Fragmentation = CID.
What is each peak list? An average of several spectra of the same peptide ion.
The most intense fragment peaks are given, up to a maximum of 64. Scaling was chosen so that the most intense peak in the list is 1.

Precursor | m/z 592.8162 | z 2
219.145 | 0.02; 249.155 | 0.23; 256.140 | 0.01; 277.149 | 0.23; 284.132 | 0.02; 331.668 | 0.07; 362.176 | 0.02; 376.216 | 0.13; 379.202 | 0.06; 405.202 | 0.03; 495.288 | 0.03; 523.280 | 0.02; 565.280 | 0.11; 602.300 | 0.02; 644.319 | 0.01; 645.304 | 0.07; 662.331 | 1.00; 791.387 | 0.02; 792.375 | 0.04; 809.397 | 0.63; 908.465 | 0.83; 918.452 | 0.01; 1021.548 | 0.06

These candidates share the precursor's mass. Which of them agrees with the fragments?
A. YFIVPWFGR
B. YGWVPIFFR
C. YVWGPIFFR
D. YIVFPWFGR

D

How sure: very high, 99%
Matched peaks: {"662.331": "y5", "908.465": "y7", "809.397": "y6", "249.155": "a2", "277.149": "b2", "376.216": "b3", "565.280": "y4", "331.668": "y5++", "645.304": "y5-NH3", "379.202": "y3", "1021.548": "y8", "792.375": "y6-NH3", "405.202": "y6++", "495.288": "a4", "523.280": "b4", "362.176": "y3-NH3", "284.132": "PW internal", "256.140": "PW-CO internal"}